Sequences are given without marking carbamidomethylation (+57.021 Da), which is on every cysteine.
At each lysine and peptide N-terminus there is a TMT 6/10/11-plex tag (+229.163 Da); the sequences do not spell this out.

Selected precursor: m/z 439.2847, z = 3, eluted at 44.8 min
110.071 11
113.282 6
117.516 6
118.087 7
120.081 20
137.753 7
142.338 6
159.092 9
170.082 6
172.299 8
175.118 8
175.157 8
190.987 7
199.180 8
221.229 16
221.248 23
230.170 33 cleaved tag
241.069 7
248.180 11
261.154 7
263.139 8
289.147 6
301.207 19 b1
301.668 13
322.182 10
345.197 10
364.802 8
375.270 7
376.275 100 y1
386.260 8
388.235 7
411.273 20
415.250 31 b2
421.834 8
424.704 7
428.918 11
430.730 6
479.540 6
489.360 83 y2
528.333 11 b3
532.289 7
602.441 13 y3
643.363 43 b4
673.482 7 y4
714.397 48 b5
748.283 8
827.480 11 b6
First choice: ANLDALLK
How sure: secure
Modifications: only the fixed ones
Molecular formula: C54[13C]8H108N12[15N]2O16
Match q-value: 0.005
Order not shown by the fragments: none

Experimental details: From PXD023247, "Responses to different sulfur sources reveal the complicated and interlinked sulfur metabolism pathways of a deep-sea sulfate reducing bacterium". Sample origin: Oceanidesulfovibrio marinus. Digestion: trypsin. Instrument: Q Exactive Plus; fragmentation: HCD.